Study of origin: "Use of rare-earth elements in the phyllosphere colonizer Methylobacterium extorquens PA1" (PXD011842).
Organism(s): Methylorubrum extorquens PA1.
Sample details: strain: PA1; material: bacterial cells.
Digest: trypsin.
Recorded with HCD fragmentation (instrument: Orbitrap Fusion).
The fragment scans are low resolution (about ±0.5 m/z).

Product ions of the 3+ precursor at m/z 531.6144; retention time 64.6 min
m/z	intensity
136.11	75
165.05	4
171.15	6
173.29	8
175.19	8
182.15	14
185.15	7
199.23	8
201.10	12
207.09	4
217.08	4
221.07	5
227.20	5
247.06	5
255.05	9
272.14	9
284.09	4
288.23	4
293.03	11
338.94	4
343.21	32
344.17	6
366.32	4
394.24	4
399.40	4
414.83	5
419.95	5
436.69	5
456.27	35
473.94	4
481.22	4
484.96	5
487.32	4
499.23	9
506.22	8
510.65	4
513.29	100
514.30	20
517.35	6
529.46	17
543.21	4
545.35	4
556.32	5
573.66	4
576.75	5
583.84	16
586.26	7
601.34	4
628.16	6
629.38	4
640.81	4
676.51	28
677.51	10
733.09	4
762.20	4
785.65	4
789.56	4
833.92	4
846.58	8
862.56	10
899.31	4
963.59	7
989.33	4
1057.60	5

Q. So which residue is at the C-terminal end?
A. Arginine, symbol R.

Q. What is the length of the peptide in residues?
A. 15 amino acid residues.

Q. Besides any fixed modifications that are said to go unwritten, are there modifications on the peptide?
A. No.

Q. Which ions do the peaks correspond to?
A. 175.19 -> y1 +R, 272.14 -> y2 +P, 343.21 -> y3 +A, 456.27 -> y4 +L, 513.29 -> y5 +G, 676.51 -> y6 +Y, 862.56 -> y8 +DA, 963.59 -> y9 +T, 201.10 -> b2 +LS, 517.35 -> b5 +TQS, 846.58 -> b8 +LTD, 499.23 -> b5-18, 173.29 -> a2, 136.11 -> Y immonium, 514.30 -> y5+i, 677.51 -> y6+i

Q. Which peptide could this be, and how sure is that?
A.
  LSTQSLTDAYGLAPR (confident)